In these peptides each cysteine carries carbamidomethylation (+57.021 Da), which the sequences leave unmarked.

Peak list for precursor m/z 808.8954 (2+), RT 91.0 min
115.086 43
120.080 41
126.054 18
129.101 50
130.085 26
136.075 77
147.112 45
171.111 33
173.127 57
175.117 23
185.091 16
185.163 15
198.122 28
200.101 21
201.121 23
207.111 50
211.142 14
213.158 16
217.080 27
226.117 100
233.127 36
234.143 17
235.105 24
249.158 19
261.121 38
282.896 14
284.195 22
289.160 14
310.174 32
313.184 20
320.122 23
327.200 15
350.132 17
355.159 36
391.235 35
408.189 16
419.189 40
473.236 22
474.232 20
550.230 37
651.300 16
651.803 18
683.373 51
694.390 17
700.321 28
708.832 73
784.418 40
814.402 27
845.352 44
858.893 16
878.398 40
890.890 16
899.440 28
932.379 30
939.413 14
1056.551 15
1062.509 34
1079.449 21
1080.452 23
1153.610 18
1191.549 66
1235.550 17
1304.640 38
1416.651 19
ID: SLPQEYDTPLYYK
Match probability: 0.99
Chemical formula: C76H109N15O24 | Mass error: -0.5 ppm | Intensity explained: 38% | Protein's organism: Sparus aurata | Precursor neutral mass: 1615.776 Da | Residues whose order the peaks leave open: S1-L2, P3-Q4, P9-L10
Fragment ions: 129.10 (y1-H2O) | 130.09 (y1-NH3) | 136.08 (immonium Y) | 147.11 (y1) | 173.13 (a2) | 201.12 (b2) | 310.17 (y2) | 355.16 (PQE internal) | 473.24 (y3) | 651.30 (y10-H2O^2) | 651.80 (y10-H2O^2 isotope) | 683.37 (y5) | 700.32 (b6-H2O) | 708.83 (y11^2) | 784.42 (y6) | 899.44 (y7) | 1062.51 (y8) | 1191.55 (y9) | 1416.65 (y11)

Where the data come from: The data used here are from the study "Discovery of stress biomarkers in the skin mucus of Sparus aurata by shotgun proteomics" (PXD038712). Material from Sparus aurata was analysed. Experimental condition: material: skin mucus; treatment: repeated net-handling. Digestion was done with trypsin. The measurements were made on Q Exactive.